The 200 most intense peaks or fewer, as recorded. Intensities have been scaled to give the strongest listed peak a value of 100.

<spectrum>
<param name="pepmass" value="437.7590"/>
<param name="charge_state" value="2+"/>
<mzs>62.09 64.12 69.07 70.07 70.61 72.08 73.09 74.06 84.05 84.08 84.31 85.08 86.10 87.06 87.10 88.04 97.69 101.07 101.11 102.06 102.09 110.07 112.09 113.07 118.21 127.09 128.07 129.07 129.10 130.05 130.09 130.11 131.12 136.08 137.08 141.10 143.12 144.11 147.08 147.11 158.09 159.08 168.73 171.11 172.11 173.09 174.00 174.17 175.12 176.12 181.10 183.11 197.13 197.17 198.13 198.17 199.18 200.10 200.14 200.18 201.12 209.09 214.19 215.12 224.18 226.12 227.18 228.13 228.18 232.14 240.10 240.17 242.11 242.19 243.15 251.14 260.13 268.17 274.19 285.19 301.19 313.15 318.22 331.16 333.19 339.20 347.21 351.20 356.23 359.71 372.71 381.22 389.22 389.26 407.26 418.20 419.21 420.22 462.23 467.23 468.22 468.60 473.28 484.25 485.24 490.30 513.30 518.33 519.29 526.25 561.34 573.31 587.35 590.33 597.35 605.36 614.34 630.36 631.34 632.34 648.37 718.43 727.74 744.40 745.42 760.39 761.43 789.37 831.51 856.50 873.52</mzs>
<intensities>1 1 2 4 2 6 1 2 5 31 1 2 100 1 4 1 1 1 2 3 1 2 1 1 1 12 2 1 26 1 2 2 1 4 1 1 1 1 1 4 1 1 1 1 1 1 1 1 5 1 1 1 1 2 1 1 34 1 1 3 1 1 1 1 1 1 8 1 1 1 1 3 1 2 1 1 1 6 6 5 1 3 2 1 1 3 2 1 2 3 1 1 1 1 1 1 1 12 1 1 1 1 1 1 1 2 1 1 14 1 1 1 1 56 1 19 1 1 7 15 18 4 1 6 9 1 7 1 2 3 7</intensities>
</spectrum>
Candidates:
1) IK[+43.0058]ATDRK - strong
Monoisotopic mass: 873.5032 Da
Intensity explained: 51%
Bond coverage: 4 of 6
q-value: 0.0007
Observed mass: 873.503 Da
Order not shown by the fragments: T4-R6
Fragment assignments: 86.10 = L/I immonium | 590.33 = y5+ | 84.08 = K-NH3 immonium | 129.10 = y1-H2O+ | 519.29 = y4+ | 761.43 = y6+ | 268.17 = b2-NH3+ | 744.40 = y6-NH3+ | 285.19 = b2+ | 87.10 = L/I immonium iso1 | 147.11 = y1+ | 339.20 = b3-NH3+ | 101.11 = K immonium | 130.11 = y1-H2O+ iso1 | 85.08 = K-NH3 immonium iso1 | 356.23 = b3+ | 74.06 = T immonium | 130.09 = y1-NH3+ | 112.09 = R-NH3 immonium | 381.22 = y6++ | 372.71 = y6-NH3++ | 251.14 = y4-H2O++ | 243.15 = K[+43.0058]A internal | 88.04 = D immonium | 173.09 = AT internal

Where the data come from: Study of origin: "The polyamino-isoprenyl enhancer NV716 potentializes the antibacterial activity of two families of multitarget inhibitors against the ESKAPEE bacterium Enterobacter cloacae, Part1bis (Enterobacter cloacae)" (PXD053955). Organism: Enterobacter cloacae. The sample: strain: ATCC 23355; material: cell lysate; extract: streptavidin enrichment of click-labelled proteins. enzyme=trypsin. Data acquired on Q Exactive Plus. Note that fragments of known charge are reported as if singly charged.